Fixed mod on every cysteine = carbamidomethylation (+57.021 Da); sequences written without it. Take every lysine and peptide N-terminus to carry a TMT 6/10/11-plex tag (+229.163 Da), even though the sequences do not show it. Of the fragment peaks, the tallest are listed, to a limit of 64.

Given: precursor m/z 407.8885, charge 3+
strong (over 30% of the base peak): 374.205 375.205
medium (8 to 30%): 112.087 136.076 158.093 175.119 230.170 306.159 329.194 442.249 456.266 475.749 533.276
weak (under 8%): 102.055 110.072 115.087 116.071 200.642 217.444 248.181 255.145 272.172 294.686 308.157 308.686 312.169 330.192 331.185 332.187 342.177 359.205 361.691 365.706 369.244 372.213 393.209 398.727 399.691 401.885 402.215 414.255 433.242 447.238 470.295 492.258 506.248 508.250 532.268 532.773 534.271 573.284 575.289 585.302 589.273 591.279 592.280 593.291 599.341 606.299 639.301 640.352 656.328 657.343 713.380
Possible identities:
1. RTENYGPR (0.99)
Elemental formula: C49[13C]4H85N16[15N]O16; Calculated monoisotopic mass: 1220.6465 Da; Precursor error: -2.3 ppm; From protein: Intracellular hyaluronan-binding protein 4 (Habp4, A1L1K8); Protein's organism: Rattus norvegicus; Precursor neutral mass: 1220.644 Da; Residues the ladder does not order: R1-E3
Labelled peaks:
- immonium E, 102.055
- immonium R-NH3, 112.087
- immonium Y, 136.076
- y1-NH3, 158.093
- y1, 175.119
- whole tag, 230.170
- y2-NH3, 255.145
- y2, 272.172
- b3(2+), 308.686
- y3-NH3, 312.169
- y3, 329.194
- b4(2+), 365.706
- precursor-H2O(3+), 401.885
- precursor-NH3(3+), 402.215
- b5(2+), 447.238
- b2-NH3, 470.295
- b6(2+), 475.749
- y4, 492.258
- y5-NH3, 589.273
- b3-NH3, 599.341
- y5, 606.299
- b4-NH3, 713.380

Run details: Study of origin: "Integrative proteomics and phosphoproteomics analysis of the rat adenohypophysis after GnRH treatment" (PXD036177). Species sampled: Rattus norvegicus. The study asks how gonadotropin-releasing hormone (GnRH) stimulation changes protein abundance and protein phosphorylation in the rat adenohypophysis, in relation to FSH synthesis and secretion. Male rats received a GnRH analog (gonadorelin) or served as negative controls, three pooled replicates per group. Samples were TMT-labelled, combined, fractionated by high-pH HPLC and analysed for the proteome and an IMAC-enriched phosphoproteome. Sample details: material: adenohypophysis; multiplexed conditions: negative control and GnRH (gonadorelin) treated. Digest: trypsin. Spectra were acquired by HCD fragmentation; the instrument was Q Exactive HF.